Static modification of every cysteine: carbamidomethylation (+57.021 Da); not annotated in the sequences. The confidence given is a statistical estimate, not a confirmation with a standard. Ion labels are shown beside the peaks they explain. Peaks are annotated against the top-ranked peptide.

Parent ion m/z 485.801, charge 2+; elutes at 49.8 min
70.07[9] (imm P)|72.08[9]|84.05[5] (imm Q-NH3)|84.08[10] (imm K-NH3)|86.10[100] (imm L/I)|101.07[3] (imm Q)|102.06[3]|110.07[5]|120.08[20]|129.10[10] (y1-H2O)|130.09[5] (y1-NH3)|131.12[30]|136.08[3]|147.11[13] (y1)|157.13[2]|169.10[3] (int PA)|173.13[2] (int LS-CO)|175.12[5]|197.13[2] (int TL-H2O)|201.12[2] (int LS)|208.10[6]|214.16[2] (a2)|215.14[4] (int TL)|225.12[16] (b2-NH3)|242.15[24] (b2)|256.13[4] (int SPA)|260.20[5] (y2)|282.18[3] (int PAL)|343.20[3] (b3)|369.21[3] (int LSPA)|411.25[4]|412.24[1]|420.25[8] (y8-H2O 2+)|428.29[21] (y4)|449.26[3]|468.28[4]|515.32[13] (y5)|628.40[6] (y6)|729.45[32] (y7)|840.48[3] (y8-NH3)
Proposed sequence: LQTLSPALK
P(correct): 99%
Also possible: nothing close
Mods: none
Elemental formula: C44H79N11O13
Matched intensity: 76%
Bonds covered: 6 of 8
Protein's organism: Homo sapiens
Precursor neutral mass: 969.587 Da

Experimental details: Biological source: Homo sapiens. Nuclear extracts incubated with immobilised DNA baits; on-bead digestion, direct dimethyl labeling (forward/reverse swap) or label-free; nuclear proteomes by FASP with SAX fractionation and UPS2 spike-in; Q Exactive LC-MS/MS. Conditions of this sample: method: label-free. The enzyme used for digestion was trypsin. The fragmentation method was HCD.